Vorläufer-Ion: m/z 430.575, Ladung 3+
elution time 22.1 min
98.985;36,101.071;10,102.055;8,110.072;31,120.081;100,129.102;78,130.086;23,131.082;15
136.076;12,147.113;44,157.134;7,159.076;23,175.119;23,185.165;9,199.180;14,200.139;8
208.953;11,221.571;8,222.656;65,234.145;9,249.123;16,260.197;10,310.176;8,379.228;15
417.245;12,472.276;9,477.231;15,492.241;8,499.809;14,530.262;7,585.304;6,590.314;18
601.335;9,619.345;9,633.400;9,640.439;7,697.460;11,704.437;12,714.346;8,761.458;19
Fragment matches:
* 147.113 = y1
* 234.145 = y2
* 477.231 = y4
* 590.314 = y5
* 601.335 = b5
* 129.102 = y1-H2O
* 130.086 = y1-NH3
* 101.071 = Q immonium
* 102.055 = E immonium
* 120.081 = F immonium
Proposed peptides:
1. VKEPFVIDQSK 0.99
Mods: none
Elemental formula: C59H96N14O18
Matched intensity: 42%
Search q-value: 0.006
Protein: NADH dehydrogenase (Quinone) (Cthe_0429, A3DCI8)
Organism: Acetivibrio thermocellus
Order not fixed by the main ion series: V1-F5, D8-Q9

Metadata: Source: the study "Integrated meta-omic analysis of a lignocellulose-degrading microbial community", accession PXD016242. The protease used was trypsin. The measurements used Q Exactive as the mass spectrometer and HCD for fragmentation.